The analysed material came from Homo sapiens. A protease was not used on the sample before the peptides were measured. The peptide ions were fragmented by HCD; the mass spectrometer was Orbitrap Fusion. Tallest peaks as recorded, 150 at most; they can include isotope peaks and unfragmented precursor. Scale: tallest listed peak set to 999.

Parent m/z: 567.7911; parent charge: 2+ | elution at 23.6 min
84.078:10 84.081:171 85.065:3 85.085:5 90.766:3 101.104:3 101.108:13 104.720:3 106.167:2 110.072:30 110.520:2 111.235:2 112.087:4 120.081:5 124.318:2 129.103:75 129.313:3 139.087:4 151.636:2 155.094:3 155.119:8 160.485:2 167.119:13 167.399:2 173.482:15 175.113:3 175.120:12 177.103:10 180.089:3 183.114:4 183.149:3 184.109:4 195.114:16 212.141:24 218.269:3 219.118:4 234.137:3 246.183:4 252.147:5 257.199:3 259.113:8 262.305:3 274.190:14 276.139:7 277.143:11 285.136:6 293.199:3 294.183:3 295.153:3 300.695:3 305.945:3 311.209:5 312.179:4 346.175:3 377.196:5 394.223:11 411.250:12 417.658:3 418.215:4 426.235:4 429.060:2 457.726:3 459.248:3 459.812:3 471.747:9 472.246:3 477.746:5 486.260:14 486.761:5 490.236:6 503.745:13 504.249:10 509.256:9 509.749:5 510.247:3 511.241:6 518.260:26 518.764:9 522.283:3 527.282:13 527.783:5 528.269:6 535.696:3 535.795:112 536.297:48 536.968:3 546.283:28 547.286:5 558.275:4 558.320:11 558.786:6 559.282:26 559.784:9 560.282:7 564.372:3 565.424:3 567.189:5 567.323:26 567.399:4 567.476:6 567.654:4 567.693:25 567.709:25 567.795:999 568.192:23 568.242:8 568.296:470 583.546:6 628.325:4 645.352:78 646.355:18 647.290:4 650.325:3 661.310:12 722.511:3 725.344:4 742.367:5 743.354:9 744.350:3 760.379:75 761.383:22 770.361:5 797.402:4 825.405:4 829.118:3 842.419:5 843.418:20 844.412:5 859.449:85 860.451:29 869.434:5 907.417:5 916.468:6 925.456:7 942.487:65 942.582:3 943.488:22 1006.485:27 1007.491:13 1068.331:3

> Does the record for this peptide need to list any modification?
Yes, this peptide carries oxidation on M2.

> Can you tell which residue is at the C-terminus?
V, that is, valine.

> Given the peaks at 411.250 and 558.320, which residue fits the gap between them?
The gap amounts to 147.070; the matching residue is phenylalanine (F) at residue mass 147.068.

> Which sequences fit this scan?
KM(ox)VDSFHRV
Est. probability: 99%
Alternatives: none found

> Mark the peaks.
84.081 K-NH3 immonium, 85.085 K-NH3 immonium iso1, 101.108 a1, 110.072 H immonium, 112.087 R-NH3 immonium, 120.081 F immonium, 212.141 b2-CH4SO, 259.113 b2-NH3, 274.190 y2, 276.139 b2, 311.209 b3-CH4SO, 394.223 y3-NH3, 411.250 y3, 426.235 b4-CH4SO, 471.747 y8-CH4SO++, 472.246 y8-CH4SO++ iso1, 490.236 b4, 503.745 y8++, 504.249 y8++ iso1, 509.256 b8++, 528.269 int(SFHR), 535.795 precursor-CH4SO++, 536.297 precursor-CH4SO++ iso1, 558.320 y4, 558.786 precursor-H2O++, 559.282 precursor-NH3++, 559.784 precursor-NH3++ iso1, 560.282 precursor-NH3++ iso2, 567.795 precursor++, 568.296 precursor++ iso1, 628.325 y5-NH3, 645.352 y5, 646.355 y5 iso1, 742.367 y6-H2O, 743.354 y6-NH3, 760.379 y6, 761.383 y6 iso1, 797.402 b7-CH4SO, 842.419 y7-NH3, 859.449 y7, 860.451 y7 iso1, 942.487 y8-CH4SO, 943.488 y8-CH4SO iso1, 1006.485 y8, 1007.491 y8 iso1

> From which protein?
Liprin-alpha-3 (PPFIA3, O75145), residues 997 to 1005.

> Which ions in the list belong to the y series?
y2, y3, y4, y5, y6, y7 and y8.